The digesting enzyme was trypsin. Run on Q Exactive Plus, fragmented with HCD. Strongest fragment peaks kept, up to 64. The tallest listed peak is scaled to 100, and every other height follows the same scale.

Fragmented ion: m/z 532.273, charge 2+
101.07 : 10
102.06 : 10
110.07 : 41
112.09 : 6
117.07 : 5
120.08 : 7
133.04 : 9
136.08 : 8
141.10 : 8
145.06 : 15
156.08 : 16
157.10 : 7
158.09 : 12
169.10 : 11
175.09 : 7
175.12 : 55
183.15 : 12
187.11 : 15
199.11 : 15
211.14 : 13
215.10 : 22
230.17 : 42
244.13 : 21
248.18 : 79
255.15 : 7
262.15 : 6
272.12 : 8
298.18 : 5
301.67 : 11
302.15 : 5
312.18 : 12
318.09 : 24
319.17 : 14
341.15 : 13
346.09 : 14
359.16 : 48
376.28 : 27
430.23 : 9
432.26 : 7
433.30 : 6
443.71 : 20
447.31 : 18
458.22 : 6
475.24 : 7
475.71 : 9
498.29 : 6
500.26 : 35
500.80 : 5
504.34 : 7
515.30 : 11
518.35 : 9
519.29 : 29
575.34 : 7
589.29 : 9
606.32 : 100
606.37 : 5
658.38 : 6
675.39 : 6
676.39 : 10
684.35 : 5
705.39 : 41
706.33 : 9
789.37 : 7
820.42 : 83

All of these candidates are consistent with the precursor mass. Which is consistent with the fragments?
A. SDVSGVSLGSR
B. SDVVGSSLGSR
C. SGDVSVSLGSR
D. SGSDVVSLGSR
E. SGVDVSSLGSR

Chosen: E (SGVDVSSLGSR).

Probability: 0.99
Ion assignments: immonium R-NH3 at 112.09, a2+ at 117.07, b2+ at 145.06, internal GV at 157.10, y1-NH3+ at 158.09, internal VS-H2O at 169.10, y1+ at 175.12, internal VS at 187.11, internal VD at 215.10, b3+ at 244.13, y2+ at 262.15, internal GVD at 272.12, y3-NH3+ at 302.15, y3+ at 319.17, b4-H2O+ at 341.15, b4+ at 359.16, a5+ at 430.23, y4+ at 432.26, b5+ at 458.22, y5+ at 519.29, y6+ at 606.32, y7+ at 705.39, y8+ at 820.42